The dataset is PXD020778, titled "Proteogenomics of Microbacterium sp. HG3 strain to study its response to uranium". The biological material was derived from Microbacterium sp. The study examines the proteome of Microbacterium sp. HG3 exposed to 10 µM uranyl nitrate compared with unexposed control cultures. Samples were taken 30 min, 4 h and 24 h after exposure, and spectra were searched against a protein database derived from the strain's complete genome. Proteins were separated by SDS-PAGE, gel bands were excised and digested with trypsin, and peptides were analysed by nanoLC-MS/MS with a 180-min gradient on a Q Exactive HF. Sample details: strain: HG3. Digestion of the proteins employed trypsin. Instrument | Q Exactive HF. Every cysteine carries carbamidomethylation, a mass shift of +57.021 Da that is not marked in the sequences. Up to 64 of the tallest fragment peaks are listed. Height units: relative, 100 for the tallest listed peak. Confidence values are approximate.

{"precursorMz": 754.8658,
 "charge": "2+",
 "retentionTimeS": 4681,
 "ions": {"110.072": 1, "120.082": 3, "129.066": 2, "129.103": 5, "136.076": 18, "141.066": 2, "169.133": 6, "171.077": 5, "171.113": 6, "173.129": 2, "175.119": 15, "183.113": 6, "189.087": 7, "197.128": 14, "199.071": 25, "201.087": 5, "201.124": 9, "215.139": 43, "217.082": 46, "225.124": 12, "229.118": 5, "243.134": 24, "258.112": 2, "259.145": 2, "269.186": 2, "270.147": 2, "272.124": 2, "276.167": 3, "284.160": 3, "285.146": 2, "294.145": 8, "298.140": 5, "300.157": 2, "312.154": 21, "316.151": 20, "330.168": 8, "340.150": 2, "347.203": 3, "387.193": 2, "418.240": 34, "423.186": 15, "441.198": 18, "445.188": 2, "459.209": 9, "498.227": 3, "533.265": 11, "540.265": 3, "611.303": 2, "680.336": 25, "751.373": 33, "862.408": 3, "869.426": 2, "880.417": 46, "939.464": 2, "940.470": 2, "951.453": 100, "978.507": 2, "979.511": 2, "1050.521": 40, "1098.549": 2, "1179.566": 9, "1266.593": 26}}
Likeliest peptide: ELSEVAEAFDAATR
Chance of being right: 0.99
PTMs: none | Precursor mass error: +1.1 ppm | Cleavages seen: 12 of 13 | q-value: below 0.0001 | Precursor neutral mass: 1507.717 Da
Labelled peaks:
y1 175.119
y2 276.167
y3 347.203
y4 418.240
y5 533.265
y6 680.336
y7 751.373
y8 880.417
y9 951.453
y10 1050.521
y11 1179.566
y12 1266.593
b2 243.134
b3 330.168
b4 459.209
y8-H2O 862.408
b2-H2O 225.124
b3-H2O 312.154
b4-H2O 441.198
b5-H2O 540.265
b6-H2O 611.303
a2 215.139
internal VA 171.113
internal LS-CO 173.129
internal LS-H2O 183.113
internal SE-CO 189.087
internal SE-H2O 199.071
internal AE 201.087
internal LS 201.124
internal SE 217.082
internal EV 229.118
internal AEA 272.124
internal SEV-H2O 298.140
internal EVA 300.157
internal SEV 316.151
imm. F 120.082